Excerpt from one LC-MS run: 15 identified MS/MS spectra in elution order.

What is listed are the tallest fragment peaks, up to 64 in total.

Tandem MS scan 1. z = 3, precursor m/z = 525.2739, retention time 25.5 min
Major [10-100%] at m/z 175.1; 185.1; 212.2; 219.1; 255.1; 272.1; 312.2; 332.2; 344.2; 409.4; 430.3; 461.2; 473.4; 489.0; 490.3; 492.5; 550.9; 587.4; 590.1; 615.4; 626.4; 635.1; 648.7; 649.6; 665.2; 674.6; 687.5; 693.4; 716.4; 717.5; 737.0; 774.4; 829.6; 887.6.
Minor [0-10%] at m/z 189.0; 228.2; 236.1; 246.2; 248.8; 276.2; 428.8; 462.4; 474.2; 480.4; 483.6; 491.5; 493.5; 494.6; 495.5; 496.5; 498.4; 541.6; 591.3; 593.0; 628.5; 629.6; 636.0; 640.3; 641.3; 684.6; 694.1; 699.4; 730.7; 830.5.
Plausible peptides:
  TSGVEGDKIPTENVK [99%]
Matched intensity: 27% | Observed mass: 1572.800 Da
Matched peaks:
- b2, 189.0
- y10++, 550.9
- y11++, 615.4
- y12++ or b13++, 665.2
- y6, 687.5
- y13++, 693.4
- y14++, 737.0
- b8, 774.4
- b9, 887.6

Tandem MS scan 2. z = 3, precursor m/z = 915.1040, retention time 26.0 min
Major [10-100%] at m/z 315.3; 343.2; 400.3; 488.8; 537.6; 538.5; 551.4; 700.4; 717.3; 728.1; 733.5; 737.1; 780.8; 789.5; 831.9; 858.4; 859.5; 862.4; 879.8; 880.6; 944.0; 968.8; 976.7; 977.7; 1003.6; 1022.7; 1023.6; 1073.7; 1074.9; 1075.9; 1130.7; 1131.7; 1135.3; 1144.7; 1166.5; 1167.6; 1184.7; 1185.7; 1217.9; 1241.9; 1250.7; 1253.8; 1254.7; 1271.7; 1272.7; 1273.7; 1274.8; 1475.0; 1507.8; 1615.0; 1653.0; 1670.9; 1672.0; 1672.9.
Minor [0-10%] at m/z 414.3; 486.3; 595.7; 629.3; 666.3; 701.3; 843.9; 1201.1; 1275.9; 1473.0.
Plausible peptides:
  VDKNNEGTYYSPTGSGPPPSGSHVAPK [99%]
Matched intensity: 65% | Observed mass: 2742.290 Da
Matched peaks:
- y3, 315.3
- b3, 343.2
- y4, 414.3
- y11++, 537.6
- y5, 551.4
- b6, 700.4
- b6 iso1, 701.3
- y16-H2O++, 728.1
- y16++, 737.1
- y17++, 780.8
- y25+++, 843.9
- y18++, 862.4
- y9, 879.8
- y9 iso1, 880.6
- y10, 976.7
- y10 iso1, 977.7
- b9-H2O, 1003.6
- y21++, 1022.7
- y11, 1073.7
- y11 iso1, 1074.9
- y12, 1130.7
- y12 iso1, 1131.7
- y23-H2O++, 1135.3
- b10, 1184.7
- y24++, 1201.1
- b25-H2O++, 1241.9
- b25++, 1250.7
- b11-H2O, 1253.8
- b11-NH3, 1254.7
- b11, 1271.7
- y16, 1473.0
- b16, 1670.9

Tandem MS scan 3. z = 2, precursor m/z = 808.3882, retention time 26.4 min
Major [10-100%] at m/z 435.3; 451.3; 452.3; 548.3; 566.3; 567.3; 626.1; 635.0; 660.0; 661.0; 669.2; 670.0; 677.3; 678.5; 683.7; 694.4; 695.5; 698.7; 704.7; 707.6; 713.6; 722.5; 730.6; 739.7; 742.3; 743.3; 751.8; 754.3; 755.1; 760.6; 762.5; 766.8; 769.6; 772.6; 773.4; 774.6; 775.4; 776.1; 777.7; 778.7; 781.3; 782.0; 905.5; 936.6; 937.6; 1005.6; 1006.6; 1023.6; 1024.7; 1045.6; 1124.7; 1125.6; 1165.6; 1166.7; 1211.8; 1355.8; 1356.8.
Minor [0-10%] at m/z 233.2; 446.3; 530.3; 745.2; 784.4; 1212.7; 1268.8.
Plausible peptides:
  LFSGSTSKNQDFER [99%]
Matched intensity: 52% | Observed mass: 1614.762 Da
Matched peaks:
- a2, 233.2
- y3, 451.3
- y3 iso1, 452.3
- y4, 566.3
- y4 iso1, 567.3
- y11++, 635.0
- y5-NH3, 677.3
- y12++, 678.5
- y5, 694.4
- y5 iso1, 695.5
- y13++, 751.8
- b9-NH3, 905.5
- y7, 936.6
- y7 iso1, 937.6
- y8-H2O, 1005.6
- y8-NH3, 1006.6
- y8, 1023.6
- y8 iso1, 1024.7
- y9, 1124.7
- y9 iso1, 1125.6
- b11, 1165.6
- b11 iso1, 1166.7
- y10, 1211.8
- y10 iso1, 1212.7
- y12, 1355.8
- y12 iso1, 1356.8

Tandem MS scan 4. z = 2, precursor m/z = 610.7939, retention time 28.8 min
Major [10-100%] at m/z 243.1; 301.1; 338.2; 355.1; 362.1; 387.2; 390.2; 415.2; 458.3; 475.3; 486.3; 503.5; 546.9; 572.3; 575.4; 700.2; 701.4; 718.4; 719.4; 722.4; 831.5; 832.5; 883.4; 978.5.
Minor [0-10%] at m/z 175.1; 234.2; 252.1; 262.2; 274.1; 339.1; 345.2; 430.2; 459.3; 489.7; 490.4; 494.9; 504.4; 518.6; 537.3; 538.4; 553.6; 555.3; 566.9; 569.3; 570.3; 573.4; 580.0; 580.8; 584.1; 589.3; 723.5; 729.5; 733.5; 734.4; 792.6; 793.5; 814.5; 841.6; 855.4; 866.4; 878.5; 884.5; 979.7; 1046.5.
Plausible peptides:
  AGNFLENHYR [99%]
Matched intensity: 63% | Protein: Uncharacterized protein (LOC114114921, A0AC11BZ43) | Observed mass: 1219.573 Da
Matched peaks:
- y1, 175.1
- b3, 243.1
- y2, 338.2
- a4, 362.1
- b4, 390.2
- y3-NH3, 458.3
- y3-NH3 iso1, 459.3
- y3, 475.3
- b5-NH3, 486.3
- y7++, 489.7
- y8++, 546.9
- y4-NH3, 572.3
- y4-NH3 iso1, 573.4
- y9++, 575.4
- y4, 589.3
- y5, 718.4
- y5 iso1, 719.4
- y6, 831.5
- y6 iso1, 832.5
- b8-NH3, 866.4
- b8, 883.4
- b8 iso1, 884.5
- y7, 978.5
- y7 iso1, 979.7
- b9, 1046.5

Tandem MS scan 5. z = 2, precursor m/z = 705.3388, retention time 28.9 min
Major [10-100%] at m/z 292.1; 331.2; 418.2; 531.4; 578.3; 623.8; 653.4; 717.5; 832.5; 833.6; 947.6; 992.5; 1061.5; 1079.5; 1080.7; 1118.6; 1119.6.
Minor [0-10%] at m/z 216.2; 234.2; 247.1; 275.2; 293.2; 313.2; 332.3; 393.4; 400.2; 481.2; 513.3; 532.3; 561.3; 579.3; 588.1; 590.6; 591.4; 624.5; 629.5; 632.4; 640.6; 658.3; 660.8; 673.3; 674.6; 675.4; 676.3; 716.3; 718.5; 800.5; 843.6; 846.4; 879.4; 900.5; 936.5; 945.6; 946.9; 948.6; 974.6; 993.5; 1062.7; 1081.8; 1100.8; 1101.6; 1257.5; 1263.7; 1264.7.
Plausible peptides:
  YKGNDDWISPSK [99%]
Matched intensity: 79% | Observed mass: 1408.663 Da
Matched peaks:
- y2-H2O, 216.2
- y2, 234.2
- b2-NH3, 275.2
- b2, 292.1
- y3-H2O, 313.2
- y3 or b3-H2O, 331.2
- y4, 418.2
- y5-H2O, 513.3
- y5, 531.4
- y5 iso1, 532.3
- b5-NH3, 561.3
- b5, 578.3
- b5 iso1, 579.3
- y11++, 623.8
- b6-NH3, 676.3
- y6, 717.5
- y6 iso1, 718.5
- y7, 832.5
- y7 iso1, 833.6
- b7, 879.4
- y8, 947.6
- y8 iso1, 948.6
- b8-H2O, 974.6
- b8, 992.5
- b8 iso1, 993.5
- y9 or b9-H2O, 1061.5
- b9, 1079.5
- b9 iso1, 1080.7
- y10-NH3, 1101.6
- y10, 1118.6
- y10 iso1, 1119.6
- b11, 1263.7
- b11 iso1, 1264.7

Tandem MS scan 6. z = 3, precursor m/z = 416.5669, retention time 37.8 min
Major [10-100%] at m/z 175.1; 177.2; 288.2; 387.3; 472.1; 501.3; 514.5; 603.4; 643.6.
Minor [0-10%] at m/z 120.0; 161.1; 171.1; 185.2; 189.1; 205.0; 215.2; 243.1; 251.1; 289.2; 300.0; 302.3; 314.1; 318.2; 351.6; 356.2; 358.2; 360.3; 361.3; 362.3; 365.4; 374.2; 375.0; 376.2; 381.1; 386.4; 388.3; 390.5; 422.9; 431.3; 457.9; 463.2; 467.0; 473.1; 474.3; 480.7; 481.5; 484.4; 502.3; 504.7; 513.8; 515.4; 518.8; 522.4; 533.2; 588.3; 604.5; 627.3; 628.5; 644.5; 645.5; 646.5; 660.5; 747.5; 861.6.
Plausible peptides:
  GFRLEGSNVIR [99%]
Matched intensity: 55% | Protein: Complement component 4 binding protein alpha (C4BPA, A0AC11EDG7) | Observed mass: 1246.679 Da
Matched peaks:
- immonium F, 120.0
- y1, 175.1
- a2, 177.2
- b2, 205.0
- y2, 288.2
- b3, 361.3
- y3, 387.3
- y3 iso1, 388.3
- b4, 474.3
- y4, 501.3
- y4 iso1, 502.3
- y9++, 522.4
- y5, 588.3
- b5, 603.4
- b5 iso1, 604.5
- y6, 645.5
- y6 iso1, 646.5
- b6, 660.5
- b7, 747.5
- b8, 861.6

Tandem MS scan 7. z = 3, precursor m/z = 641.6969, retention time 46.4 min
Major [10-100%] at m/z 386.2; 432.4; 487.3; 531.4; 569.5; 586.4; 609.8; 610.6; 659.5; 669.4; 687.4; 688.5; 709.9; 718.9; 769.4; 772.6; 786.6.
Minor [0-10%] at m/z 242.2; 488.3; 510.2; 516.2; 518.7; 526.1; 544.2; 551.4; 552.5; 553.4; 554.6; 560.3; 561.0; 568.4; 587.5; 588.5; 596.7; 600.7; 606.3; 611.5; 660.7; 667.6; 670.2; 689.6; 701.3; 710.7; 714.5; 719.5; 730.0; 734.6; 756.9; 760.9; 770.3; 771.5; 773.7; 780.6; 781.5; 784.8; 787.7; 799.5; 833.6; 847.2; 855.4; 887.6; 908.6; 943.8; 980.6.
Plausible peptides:
  SRPVINIQQTVTVTPNR [99%]
Matched intensity: 53% | Observed mass: 1922.069 Da
Matched peaks:
- y3, 386.2
- y4, 487.3
- y4 iso1, 488.3
- y5-H2O, 568.4
- b10++ or y5-NH3, 569.5
- y5, 586.4
- y5 iso1, 587.5
- b11-H2O++, 609.8
- b6, 667.6
- b12++ or y6-H2O, 669.4
- y6, 687.4
- y6 iso1, 688.5
- b13-H2O++, 709.9
- b13++, 718.9
- b14++ or y7-NH3, 769.4
- b7, 780.6
- b7 iso1, 781.5
- y7, 786.6
- y7 iso1, 787.7
- y8, 887.6
- b8, 908.6

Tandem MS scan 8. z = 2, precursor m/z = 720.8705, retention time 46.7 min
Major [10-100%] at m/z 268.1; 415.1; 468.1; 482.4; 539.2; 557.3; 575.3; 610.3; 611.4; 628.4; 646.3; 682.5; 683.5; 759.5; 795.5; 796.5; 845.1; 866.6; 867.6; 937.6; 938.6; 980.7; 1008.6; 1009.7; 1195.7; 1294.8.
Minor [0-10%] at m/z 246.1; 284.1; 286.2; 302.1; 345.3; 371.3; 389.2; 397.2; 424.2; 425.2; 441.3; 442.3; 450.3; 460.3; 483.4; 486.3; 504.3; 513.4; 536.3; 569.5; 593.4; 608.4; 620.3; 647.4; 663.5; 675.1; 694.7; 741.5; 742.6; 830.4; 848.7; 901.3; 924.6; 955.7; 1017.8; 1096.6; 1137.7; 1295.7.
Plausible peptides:
  DSTEAAAIAEHVVK [99%]
Matched intensity: 77% | Protein: Protein disulfide-isomerase A4 (JEQ12_015860, A0A6P7E144) | Observed mass: 1439.726 Da
Matched peaks:
- b3-H2O, 286.2
- y3, 345.3
- b4-H2O, 415.1
- y9-H2O++, 460.3
- y4, 482.4
- y4 iso1, 483.4
- b5-H2O, 486.3
- b5, 504.3
- b6-H2O, 557.3
- y11++, 569.5
- b6, 575.3
- y5-H2O, 593.4
- y5, 611.4
- b7-H2O, 628.4
- b7, 646.3
- b7 iso1, 647.4
- y13++, 663.5
- y6, 682.5
- y6 iso1, 683.5
- b8-H2O, 741.5
- b8, 759.5
- y7, 795.5
- y7 iso1, 796.5
- b9, 830.4
- y8-H2O, 848.7
- y8, 866.6
- y8 iso1, 867.6
- y9, 937.6
- y9 iso1, 938.6
- y10, 1008.6
- y10 iso1, 1009.7
- b11, 1096.6
- y11, 1137.7
- b12, 1195.7
- b13, 1294.8
- b13 iso1, 1295.7

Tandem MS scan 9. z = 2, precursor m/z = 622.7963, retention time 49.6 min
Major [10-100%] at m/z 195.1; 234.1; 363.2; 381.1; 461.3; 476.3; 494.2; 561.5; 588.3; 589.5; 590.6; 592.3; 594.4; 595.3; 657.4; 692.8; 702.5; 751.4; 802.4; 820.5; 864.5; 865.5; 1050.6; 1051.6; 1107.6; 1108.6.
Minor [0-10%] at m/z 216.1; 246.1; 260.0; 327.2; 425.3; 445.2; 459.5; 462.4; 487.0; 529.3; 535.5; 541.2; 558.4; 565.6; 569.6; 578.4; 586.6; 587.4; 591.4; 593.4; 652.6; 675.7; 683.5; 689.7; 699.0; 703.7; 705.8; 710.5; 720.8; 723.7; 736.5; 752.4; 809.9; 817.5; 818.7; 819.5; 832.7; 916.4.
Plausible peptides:
  HGWLYYSYR [99%]
Matched intensity: 59% | Observed mass: 1243.578 Da
Matched peaks:
- b2, 195.1
- b3-H2O, 363.2
- b3, 381.1
- y3, 425.3
- b4-H2O, 476.3
- b4, 494.2
- y4, 588.3
- b5, 657.4
- y5, 751.4
- y5 iso1, 752.4
- b6-H2O, 802.4
- b6, 820.5
- y6, 864.5
- y6 iso1, 865.5
- y7, 1050.6
- y7 iso1, 1051.6
- y8, 1107.6
- y8 iso1, 1108.6

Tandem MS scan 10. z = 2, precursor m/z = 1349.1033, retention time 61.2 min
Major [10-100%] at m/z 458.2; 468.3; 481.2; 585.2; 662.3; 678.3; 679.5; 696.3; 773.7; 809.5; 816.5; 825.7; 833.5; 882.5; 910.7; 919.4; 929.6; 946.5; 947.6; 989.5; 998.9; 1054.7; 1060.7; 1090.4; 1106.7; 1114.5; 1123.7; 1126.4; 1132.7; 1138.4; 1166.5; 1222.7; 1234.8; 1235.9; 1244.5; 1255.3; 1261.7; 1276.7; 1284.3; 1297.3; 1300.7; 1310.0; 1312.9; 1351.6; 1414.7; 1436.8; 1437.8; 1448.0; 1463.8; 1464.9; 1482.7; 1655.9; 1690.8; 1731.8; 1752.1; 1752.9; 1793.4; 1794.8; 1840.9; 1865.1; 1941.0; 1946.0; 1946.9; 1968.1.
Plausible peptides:
  HNNDSQHIWESDSNEFSVIADPR [99%]
Matched intensity: 44% | Observed mass: 2696.192 Da
Matched peaks:
- b6-NH3, 679.5
- b6, 696.3
- b7-NH3, 816.5
- b7, 833.5
- b8-NH3, 929.6
- b8, 946.5
- b8 iso1, 947.6
- b9-H2O, 1114.5
- b9, 1132.7
- y11, 1234.8
- b10-NH3, 1244.5
- b10, 1261.7
- y13, 1436.8
- y13 iso1, 1437.8
- b12, 1463.8
- y15, 1752.1
- y15 iso1, 1752.9
- y16, 1865.1
- b16, 1941.0

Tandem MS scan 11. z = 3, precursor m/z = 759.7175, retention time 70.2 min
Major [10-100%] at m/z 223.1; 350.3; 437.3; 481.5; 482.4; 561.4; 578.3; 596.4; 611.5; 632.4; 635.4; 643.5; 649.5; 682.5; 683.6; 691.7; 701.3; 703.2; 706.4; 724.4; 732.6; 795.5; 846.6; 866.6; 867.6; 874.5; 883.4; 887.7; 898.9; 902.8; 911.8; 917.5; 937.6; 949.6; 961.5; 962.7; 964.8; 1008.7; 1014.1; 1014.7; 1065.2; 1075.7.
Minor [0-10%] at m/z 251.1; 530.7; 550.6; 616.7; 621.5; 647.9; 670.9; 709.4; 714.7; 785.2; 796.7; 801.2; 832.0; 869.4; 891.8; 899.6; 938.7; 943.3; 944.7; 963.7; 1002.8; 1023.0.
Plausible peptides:
  SYVMDIKDSTEAAAIAEHVVK [99%]
Matched intensity: 50% | Protein: Protein disulfide-isomerase A4 (JEQ12_015860, A0A6P7E144) | Observed mass: 2276.131 Da
Matched peaks:
- b2, 251.1
- b3, 350.3
- y4, 482.4
- b5-H2O, 578.3
- b5, 596.4
- y5, 611.5
- b11++, 635.4
- b12++, 670.9
- y6, 682.5
- y6 iso1, 683.6
- b13++, 706.4
- b6, 709.4
- y15++, 785.2
- y7, 795.5
- y7 iso1, 796.7
- y8, 866.6
- y8 iso1, 867.6
- y9, 937.6
- y9 iso1, 938.7
- y18++, 964.8
- y10, 1008.7
- y19++, 1014.1

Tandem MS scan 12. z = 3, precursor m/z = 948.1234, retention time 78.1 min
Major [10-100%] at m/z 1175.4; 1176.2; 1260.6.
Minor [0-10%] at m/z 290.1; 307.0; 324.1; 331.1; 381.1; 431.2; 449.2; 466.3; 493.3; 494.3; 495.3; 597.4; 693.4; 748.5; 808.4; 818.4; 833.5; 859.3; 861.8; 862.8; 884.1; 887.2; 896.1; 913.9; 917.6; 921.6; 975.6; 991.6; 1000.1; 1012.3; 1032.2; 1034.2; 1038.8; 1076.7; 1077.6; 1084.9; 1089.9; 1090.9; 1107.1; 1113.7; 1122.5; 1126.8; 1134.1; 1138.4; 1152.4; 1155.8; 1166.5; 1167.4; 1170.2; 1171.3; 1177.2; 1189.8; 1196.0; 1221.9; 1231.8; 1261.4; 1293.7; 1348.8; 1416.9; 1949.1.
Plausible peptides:
  YC(cam)GIPGEYWLGNDKISQLTNMGPTK [90%]
Matched intensity: 64% | Observed mass: 2841.348 Da
Matched peaks:
- b2, 324.1
- b3, 381.1
- a4, 466.3
- b4, 494.3
- b4 iso1, 495.3
- y7, 748.5
- y10, 1076.7
- y10 iso1, 1077.6
- y20++, 1126.8
- y21++, 1175.4
- y23++, 1260.6

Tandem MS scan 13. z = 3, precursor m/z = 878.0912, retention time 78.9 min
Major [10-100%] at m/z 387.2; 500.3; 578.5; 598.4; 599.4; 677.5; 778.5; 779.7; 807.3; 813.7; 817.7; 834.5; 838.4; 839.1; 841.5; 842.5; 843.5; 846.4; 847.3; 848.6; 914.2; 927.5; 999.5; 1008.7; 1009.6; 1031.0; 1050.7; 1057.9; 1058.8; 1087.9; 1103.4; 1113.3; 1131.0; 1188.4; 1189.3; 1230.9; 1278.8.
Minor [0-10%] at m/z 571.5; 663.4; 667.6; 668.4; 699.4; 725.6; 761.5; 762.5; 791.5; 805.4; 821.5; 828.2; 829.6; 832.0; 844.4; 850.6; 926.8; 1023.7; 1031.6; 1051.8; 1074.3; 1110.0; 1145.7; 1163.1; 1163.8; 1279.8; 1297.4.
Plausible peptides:
  QQFLVYC(cam)EIDGSGNGWTVFQKR [90%]
Matched intensity: 35% | Observed mass: 2631.252 Da
Matched peaks:
- b3-NH3, 387.2
- b4-NH3, 500.3
- y4, 578.5
- b5-H2O, 598.4
- b5-NH3, 599.4
- y5, 677.5
- b6-H2O or y6-NH3, 761.5
- y6, 778.5
- y6 iso1, 779.7
- y16++, 927.5
- y17++, 1008.7
- y18++, 1058.8
- b10-H2O, 1278.8

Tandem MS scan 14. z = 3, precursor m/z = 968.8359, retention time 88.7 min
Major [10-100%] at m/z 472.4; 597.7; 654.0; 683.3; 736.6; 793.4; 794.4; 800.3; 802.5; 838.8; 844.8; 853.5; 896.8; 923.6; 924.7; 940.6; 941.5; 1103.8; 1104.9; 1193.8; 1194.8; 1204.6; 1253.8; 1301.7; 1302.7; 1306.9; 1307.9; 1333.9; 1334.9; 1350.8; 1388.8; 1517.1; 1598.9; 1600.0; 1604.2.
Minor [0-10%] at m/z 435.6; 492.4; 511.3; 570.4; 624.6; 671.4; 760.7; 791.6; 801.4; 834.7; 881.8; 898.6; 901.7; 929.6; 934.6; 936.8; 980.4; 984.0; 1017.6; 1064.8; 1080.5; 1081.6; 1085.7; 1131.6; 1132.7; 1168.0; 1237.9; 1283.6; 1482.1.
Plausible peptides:
  LPWARPLTEELPLSPTYFGEDGIFR [99%]
Matched intensity: 67% | Observed mass: 2903.486 Da
Matched peaks:
- y3, 435.6
- y4, 492.4
- b10++, 597.7
- b5, 624.6
- b11++, 654.0
- y6, 736.6
- y7, 793.4
- y7 iso1, 794.4
- y14++, 800.3
- b14++, 802.5
- b7, 834.7
- b16++, 901.7
- y8-NH3, 923.6
- y8, 940.6
- y8 iso1, 941.5
- b9, 1064.8
- y9, 1103.8
- y9 iso1, 1104.9
- b10, 1193.8
- b10 iso1, 1194.8
- y10, 1204.6
- y11, 1301.7
- y11 iso1, 1302.7
- b11, 1306.9
- b11 iso1, 1307.9
- y12, 1388.8
- b13, 1517.1
- y14, 1598.9
- y14 iso1, 1600.0
- b14, 1604.2

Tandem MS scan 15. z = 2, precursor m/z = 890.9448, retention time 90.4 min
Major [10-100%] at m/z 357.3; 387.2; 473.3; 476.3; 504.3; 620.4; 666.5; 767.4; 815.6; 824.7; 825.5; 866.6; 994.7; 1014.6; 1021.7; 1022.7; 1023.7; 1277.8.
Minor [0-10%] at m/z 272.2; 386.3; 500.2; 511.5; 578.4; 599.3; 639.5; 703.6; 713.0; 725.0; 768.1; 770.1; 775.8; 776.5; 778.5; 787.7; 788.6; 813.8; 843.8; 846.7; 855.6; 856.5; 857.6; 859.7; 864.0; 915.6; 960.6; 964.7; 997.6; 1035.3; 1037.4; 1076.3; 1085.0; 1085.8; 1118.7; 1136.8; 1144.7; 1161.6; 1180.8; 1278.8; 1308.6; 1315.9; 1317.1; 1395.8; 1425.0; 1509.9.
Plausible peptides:
  IENFPWQVFFSNPR [99%]
Matched intensity: 47% | Observed mass: 1779.875 Da
Matched peaks:
- y2, 272.2
- b3, 357.3
- y3, 386.3
- y4, 473.3
- a4, 476.3
- b4, 504.3
- y5, 620.4
- y10++, 639.5
- y11++, 713.0
- y6, 767.4
- y12++, 770.1
- y7, 866.6
- b7, 915.6
- y8, 994.7
- b8-NH3, 997.6
- b8, 1014.6
- b9-NH3, 1144.7
- b9, 1161.6
- y9, 1180.8
- y10, 1277.8
- y10 iso1, 1278.8
- b10, 1308.6
- b11, 1395.8
- b12, 1509.9

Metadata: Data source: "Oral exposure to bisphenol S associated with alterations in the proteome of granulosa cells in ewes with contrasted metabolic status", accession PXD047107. The sample was sourced from Ovis aries. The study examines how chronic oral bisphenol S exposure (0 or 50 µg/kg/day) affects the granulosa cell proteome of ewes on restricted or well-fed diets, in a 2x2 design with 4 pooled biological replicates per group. Recorded for this sample: strain: Ile-de-France; material: granulosa cells from preovulatory follicles; fraction: gel band 1. The digestion used trypsin. Instrument used: LTQ Orbitrap Velos. Fragment masses are of low resolution, good to about 0.5 m/z.